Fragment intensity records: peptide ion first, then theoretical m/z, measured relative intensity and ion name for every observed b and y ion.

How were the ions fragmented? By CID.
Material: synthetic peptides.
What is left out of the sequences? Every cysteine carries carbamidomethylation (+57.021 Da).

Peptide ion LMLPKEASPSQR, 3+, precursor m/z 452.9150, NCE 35
152.09	1	y2++
175.12	6	y1
195.61	1	y3++
244.13	126	y4++
245.13	165	b2
287.65	19	y5++
292.19	1	b5++
303.18	7	y2
323.17	3	y6++
356.71	4	b6++
358.22	70	b3
387.69	2	y7++
390.21	31	y3
392.23	8	b7++
435.74	61	b8++
455.27	1	b4
484.27	5	b9++
487.26	121	y4
500.26	298	y9++
556.81	999	y10++
574.29	13	y5
583.36	4	b5
591.81	2	b11++
622.33	107	y11++
645.33	8	y6
712.41	2	b6
774.37	8	y7
783.44	9	b7
870.48	41	b8
902.47	1	y8
999.52	1	y9

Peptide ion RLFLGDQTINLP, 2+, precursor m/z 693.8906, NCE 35
229.15	5	y2
270.19	2	b2
343.20	12	y3
415.73	2	b7++
417.26	2	b3
456.28	3	y4
466.25	21	b8++
522.80	2	b9++
530.34	7	b4
557.33	17	y5
579.82	123	b10++
587.37	5	b5
636.36	999	b11++
702.39	9	b6
830.45	12	b7
857.44	3	y8
931.50	14	b8
970.52	3	y9
1044.58	27	b9
1158.63	26	b10
1271.71	27	b11

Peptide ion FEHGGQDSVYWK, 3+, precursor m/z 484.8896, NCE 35
147.11	24	y1
167.10	2	y2++
236.10	5	b4++
248.63	52	y3++
264.61	5	b5++
277.12	30	b2
298.17	69	y4++
328.64	45	b6++
333.19	96	y2
341.68	50	y5++
399.20	57	y6++
414.18	48	b3
429.67	316	b8++
463.22	62	y7++
471.20	123	b4
479.21	13	b9++
496.26	999	y3
520.25	12	y9++
528.22	33	b5
560.74	18	b10++
588.78	33	y10++
595.32	460	y4
653.30	41	y11++
653.78	41	b11++
656.28	106	b6
682.36	233	y5
771.31	108	b7
797.38	149	y6
858.34	108	b8
925.44	1	y7
957.41	18	b9
1120.47	12	b10

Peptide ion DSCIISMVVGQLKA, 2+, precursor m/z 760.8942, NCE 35
218.15	47	y2
331.23	137	y3
363.10	150	b3
423.25	5	y8++
459.29	190	y4
476.18	340	b4
516.31	864	y5
523.31	13	y10++
589.27	605	b5
615.38	497	y6
659.86	132	y12++
676.30	273	b6
703.38	60	y13++
714.45	243	y7
716.37	838	b13++
807.34	208	b7
845.49	237	y8
906.41	744	b8
932.52	821	y9
1005.47	999	b9
1045.61	503	y10
1062.50	252	b10
1158.69	74	y11
1190.55	314	b11
1303.64	774	b12
1318.72	9	y12
1431.73	3	b13

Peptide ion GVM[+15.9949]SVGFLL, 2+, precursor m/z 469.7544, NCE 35
132.10	2	y1
157.10	10	b2
245.19	388	y2
304.13	106	b3
391.16	195	b4
392.25	638	y3
449.28	999	y4
490.23	683	b5
547.25	61	b6
548.34	105	y5
635.38	162	y6
694.32	456	b7
782.41	37	y7
807.41	940	b8
881.48	2	y8

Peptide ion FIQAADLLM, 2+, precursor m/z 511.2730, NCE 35
150.06	348	y1
261.16	362	b2
263.14	589	y2
376.23	999	y3
389.22	819	b3
460.26	351	b4
491.25	482	y4
531.29	42	b5
562.29	243	y5
646.32	221	b6
759.40	620	b7
761.39	201	y7
872.49	569	b8
874.47	186	y8

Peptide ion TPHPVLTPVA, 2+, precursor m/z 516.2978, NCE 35
189.12	6	y2
199.11	6	b2
266.65	1	b5++
286.18	225	y3
323.19	12	b6++
336.17	15	b3
373.71	6	b7++
387.22	139	y4
417.25	11	y8++
422.24	231	b8++
433.22	3	b4
471.77	999	b9++
500.31	23	y5
532.29	21	b5
599.38	3	y6
645.37	131	b6
696.43	8	y7
746.42	345	b7
833.49	4	y8
843.47	4	b8
942.54	25	b9

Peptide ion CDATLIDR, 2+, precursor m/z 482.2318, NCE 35
175.12	197	y1
276.06	574	b2
290.15	593	y2
309.18	6	y5++
344.70	55	y6++
347.10	703	b3
402.22	80	y7++
403.23	990	y3
448.15	411	b4
516.31	957	y4
561.23	186	b5
617.36	776	y5
674.32	161	b6
688.40	999	y6
789.34	145	b7
803.43	71	y7

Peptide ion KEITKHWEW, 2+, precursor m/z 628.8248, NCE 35
205.10	57	y1
258.14	35	b2
329.14	4	y4++
334.14	42	y2
369.22	15	b6++
371.23	83	b3
393.19	26	y5++
443.71	51	y6++
462.26	79	b7++
472.28	80	b4
500.26	155	y7++
520.22	101	y3
526.78	999	b8++
564.78	229	y8++
600.37	611	b5
657.28	168	y4
737.43	73	b6
785.37	105	y5
886.42	198	y6
923.51	140	b7
999.50	132	y7
1052.55	81	b8
1128.55	132	y8

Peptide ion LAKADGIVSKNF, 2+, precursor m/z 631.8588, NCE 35
185.13	22	b2
280.13	210	y2
313.22	92	b3
335.20	7	b7++
354.21	13	y6++
384.26	216	b4
408.22	130	y3
428.25	48	b9++
440.23	22	y8++
492.30	151	b10++
495.26	483	y4
499.29	615	b5
539.80	999	y10++
549.32	765	b11++
556.31	125	b6
575.32	221	y11++
594.32	362	y5
669.39	351	b7
707.41	54	y6
764.43	579	y7
768.46	575	b8
855.49	231	b9
879.46	250	y8
950.49	422	y9
983.59	456	b10
1078.59	45	y10
1097.63	12	b11
1149.63	13	y11